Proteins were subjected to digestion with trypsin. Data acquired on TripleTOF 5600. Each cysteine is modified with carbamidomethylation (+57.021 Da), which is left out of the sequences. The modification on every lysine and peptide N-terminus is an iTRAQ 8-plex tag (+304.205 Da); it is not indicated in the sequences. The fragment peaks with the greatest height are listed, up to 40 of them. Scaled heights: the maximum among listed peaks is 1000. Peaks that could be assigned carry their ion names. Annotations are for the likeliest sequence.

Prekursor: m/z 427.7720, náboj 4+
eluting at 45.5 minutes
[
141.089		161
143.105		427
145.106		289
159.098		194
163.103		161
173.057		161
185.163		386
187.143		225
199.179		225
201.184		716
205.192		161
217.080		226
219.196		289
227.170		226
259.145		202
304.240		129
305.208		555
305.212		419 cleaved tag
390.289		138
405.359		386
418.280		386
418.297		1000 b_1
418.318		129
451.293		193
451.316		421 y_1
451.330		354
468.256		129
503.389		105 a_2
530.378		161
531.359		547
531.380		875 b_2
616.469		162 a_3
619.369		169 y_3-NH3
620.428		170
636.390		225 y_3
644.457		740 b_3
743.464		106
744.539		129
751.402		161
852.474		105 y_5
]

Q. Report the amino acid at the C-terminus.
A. K = lysine.

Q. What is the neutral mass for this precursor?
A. Mass (neutral) 1707.059 Da, computed as (m/z − 1.00728) × 4.

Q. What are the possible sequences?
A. ILIVITDGQK
Est. probability: 0.99